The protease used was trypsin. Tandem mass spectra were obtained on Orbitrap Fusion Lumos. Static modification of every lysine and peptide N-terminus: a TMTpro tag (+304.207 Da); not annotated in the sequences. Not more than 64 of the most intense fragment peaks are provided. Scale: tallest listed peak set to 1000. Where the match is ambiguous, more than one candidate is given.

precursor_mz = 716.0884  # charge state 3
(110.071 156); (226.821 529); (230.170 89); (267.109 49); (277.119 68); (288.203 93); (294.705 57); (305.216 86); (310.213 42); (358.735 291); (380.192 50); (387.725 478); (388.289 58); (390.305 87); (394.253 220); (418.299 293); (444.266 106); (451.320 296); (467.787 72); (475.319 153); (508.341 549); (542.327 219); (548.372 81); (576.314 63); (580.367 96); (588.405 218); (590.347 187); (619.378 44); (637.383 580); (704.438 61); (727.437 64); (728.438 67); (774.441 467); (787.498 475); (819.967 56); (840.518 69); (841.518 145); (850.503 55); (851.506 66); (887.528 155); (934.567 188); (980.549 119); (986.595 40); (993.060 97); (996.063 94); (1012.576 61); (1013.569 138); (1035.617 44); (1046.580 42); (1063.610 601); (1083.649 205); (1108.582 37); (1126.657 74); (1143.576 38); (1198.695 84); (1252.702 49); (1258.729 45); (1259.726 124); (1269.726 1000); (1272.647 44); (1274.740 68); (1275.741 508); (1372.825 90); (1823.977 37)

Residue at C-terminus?
Lysine, K.

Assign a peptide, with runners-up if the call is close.
LGIQAFEPVLHEGK
Match probability: 99%

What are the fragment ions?
110.07 is immonium H, 267.11 is internal HE, 277.12 is internal FE, 305.22 is cleaved tag, 310.21 is internal PVL, 380.19 is internal LHE, 387.73 is y(4)^2+, 390.31 is a(1), 418.30 is b(1), 444.27 is y(5)^2+, 451.32 is y(1), 475.32 is b(2), 508.34 is y(2), 542.33 is y(7)^2+, 576.31 is internal PVLHE, 588.41 is b(3), 619.38 is y(3)-H2O, 637.38 is y(3), 774.44 is y(4), 787.50 is b(5), 819.97 is b(12)^2+, 887.53 is y(5), 934.57 is b(6), 986.60 is y(6), 1035.62 is a(7), 1046.58 is b(7)-NH3, 1063.61 is b(7), 1083.65 is y(7), 1259.73 is b(9), 1372.83 is b(10)

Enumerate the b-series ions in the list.
b1, b2, b3, b5, b6, b7, b9, b10 and b12.

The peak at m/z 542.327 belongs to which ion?
At m/z 542.327 the ion is y(7)^2+, which denotes the last 7 residues (PVLHEGK), charge 2+.